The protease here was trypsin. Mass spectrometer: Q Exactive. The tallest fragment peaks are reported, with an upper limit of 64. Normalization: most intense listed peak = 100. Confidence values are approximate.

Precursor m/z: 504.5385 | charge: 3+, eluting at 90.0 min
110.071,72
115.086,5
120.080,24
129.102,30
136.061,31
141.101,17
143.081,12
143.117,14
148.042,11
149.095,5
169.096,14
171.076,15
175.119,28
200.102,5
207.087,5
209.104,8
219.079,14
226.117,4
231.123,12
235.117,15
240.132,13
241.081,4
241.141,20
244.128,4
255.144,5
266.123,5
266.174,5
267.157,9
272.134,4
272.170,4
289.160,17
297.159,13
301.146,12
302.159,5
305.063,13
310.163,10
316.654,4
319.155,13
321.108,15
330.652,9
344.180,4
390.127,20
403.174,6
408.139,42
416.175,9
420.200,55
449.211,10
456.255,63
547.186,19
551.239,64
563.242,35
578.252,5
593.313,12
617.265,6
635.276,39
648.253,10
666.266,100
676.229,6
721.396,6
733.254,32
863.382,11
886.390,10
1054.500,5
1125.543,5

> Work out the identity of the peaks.
* 175.119 = y1
* 289.160 = y2
* 420.200 = y3
* 551.239 = y4
* 666.266 = y5
* 305.063 = b2
* 547.186 = b4
* 676.229 = b5
* 733.254 = b6
* 272.134 = y2-NH3
* 403.174 = y3-NH3
* 648.253 = y5-H2O
* 207.087 = b2-H3PO4
* 449.211 = b4-H3PO4
* 578.252 = b5-H3PO4
* 635.276 = b6-H3PO4
* 863.382 = b8-H3PO4
* 110.071 = imm. H

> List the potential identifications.
HS(ph)LEEGLDMMNR
Posterior probability: 99%

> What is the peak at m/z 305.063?
The ion at m/z 305.063 is b2, corresponding to the first 2 residues (HS), charge 1+.